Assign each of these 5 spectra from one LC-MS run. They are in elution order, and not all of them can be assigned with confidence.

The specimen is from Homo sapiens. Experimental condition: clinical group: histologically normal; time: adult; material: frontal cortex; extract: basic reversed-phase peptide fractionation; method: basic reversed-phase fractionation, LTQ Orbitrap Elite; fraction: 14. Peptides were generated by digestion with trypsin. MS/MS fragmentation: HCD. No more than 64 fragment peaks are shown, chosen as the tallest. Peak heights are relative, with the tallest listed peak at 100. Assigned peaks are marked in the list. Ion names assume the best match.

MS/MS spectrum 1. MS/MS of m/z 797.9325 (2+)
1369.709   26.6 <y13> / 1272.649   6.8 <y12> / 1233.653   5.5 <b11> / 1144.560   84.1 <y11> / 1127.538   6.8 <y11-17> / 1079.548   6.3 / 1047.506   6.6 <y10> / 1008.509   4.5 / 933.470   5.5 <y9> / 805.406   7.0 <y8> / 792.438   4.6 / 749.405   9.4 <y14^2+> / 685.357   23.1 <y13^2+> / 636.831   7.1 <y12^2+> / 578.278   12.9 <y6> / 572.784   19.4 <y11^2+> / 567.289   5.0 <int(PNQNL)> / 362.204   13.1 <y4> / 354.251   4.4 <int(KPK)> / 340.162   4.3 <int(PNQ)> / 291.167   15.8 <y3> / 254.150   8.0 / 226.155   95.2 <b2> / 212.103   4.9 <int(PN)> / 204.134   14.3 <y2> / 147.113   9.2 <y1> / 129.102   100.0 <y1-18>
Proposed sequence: PKPKPNQNLSEASGK
How sure: almost certain, 99%
Mods: none; Mass error: +1.9 ppm

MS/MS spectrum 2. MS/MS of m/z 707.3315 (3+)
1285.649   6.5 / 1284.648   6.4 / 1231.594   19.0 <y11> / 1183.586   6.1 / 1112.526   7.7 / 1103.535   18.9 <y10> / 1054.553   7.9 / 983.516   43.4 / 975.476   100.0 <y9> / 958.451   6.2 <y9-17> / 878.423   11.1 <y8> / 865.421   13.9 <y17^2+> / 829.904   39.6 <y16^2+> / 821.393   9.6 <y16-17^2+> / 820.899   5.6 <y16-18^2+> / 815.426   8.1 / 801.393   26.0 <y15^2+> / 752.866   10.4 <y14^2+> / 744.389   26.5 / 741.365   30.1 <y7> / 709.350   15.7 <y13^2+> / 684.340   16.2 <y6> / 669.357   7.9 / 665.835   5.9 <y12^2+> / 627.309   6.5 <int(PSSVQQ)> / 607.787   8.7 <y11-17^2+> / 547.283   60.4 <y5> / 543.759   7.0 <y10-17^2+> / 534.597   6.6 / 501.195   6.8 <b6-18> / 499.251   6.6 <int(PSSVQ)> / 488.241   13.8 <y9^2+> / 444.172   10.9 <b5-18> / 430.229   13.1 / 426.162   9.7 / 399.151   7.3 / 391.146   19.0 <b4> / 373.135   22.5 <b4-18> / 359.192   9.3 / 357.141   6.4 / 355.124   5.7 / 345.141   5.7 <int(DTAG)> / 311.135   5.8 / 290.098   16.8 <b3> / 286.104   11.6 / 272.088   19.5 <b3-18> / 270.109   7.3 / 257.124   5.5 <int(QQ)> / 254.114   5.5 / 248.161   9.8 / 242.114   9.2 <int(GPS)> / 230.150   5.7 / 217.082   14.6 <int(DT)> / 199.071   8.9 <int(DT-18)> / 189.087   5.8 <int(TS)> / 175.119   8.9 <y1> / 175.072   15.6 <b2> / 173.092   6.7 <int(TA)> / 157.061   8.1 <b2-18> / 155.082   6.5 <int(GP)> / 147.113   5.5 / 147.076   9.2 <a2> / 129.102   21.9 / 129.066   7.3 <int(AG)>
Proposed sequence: SSDTAGPSSVQQPHGHPTSSR
How sure: almost certain, 99%
Mods: none; Mass error: +2.3 ppm

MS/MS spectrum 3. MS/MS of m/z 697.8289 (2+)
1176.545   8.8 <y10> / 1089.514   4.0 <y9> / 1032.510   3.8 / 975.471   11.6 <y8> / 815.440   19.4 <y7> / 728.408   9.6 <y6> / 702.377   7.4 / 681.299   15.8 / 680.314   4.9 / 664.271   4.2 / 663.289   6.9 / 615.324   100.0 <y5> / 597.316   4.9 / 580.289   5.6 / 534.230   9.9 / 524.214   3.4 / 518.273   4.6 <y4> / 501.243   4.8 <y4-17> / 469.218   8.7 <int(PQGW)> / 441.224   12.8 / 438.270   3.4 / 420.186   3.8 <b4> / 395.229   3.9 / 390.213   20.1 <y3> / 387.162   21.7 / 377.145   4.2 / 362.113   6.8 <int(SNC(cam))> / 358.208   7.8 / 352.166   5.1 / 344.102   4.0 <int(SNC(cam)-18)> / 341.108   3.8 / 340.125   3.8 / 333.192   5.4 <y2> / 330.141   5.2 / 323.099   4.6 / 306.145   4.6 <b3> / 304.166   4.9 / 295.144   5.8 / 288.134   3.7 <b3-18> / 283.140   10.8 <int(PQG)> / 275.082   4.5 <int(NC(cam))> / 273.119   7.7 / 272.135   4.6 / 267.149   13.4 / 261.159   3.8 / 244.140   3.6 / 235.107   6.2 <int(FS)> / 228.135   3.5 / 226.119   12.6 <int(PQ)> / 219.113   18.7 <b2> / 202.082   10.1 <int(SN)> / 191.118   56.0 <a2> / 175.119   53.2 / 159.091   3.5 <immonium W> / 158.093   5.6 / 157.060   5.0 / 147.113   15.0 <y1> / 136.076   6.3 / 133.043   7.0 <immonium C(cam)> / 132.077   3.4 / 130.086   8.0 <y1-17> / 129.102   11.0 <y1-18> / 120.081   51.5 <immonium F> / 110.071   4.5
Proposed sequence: AFSNC(cam)SLPQGWK
How sure: almost certain, 99%
Mods: carbamidomethylation on C5; Mass error: -1.2 ppm

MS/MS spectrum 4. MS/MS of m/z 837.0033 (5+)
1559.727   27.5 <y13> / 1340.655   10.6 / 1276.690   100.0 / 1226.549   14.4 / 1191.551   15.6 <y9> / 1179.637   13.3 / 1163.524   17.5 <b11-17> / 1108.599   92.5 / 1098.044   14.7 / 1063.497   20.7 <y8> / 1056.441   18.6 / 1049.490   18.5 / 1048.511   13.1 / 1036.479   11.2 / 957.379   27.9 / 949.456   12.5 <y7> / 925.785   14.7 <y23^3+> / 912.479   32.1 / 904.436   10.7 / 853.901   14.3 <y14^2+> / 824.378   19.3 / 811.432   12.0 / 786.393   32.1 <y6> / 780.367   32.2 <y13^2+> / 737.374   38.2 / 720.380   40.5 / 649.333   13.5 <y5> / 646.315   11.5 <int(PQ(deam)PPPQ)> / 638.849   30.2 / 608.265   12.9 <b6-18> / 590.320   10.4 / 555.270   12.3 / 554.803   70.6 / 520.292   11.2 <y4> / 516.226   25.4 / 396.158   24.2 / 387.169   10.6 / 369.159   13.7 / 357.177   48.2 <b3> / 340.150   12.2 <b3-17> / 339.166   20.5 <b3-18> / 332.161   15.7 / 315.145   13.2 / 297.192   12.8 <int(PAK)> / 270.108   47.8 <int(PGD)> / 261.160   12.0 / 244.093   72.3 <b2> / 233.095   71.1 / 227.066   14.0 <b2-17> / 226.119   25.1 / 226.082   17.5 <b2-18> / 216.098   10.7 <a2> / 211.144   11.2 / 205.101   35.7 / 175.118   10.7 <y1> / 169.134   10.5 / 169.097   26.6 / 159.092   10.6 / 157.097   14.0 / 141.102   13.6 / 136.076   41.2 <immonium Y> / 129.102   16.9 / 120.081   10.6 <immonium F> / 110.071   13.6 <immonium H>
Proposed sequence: QDLPGDPAKEEPQ(deam)PPPQHHVLYFPGDVQNYHEIMTR
How sure: less likely, 30%
Could also be: QDLPGDPAKEEPQPPPQHHVLYFPGDVQNYHEIMTR selected as M+1 (less likely, 30%); QDLPGDPAKEEPQPPPQ(deam)HHVLYFPGDVQNYHEIMTR (less likely, 30%)

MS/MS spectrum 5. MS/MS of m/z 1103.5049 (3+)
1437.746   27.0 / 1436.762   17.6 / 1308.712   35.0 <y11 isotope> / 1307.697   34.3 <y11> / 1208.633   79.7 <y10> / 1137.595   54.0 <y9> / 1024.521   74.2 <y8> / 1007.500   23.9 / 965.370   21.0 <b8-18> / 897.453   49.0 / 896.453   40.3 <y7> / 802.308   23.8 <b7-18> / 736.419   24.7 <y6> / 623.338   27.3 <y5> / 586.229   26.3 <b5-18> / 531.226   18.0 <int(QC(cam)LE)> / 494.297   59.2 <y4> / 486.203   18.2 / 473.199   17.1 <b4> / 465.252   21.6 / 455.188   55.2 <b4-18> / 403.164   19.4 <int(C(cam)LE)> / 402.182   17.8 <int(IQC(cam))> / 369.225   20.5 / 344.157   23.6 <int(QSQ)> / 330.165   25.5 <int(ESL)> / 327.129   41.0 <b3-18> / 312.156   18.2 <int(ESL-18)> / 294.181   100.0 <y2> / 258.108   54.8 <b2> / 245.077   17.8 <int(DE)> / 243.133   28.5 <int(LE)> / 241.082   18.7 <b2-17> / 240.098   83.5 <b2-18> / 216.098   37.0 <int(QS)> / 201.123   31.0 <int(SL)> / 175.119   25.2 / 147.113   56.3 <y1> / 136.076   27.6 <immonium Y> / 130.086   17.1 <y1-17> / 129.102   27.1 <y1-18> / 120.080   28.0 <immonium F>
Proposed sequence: EQSQMDTYTSDEQESLEVAIQC(cam)LETVFK
How sure: highly likely, 90%
Mods: carbamidomethylation on C22; Mass error: +5.5 ppm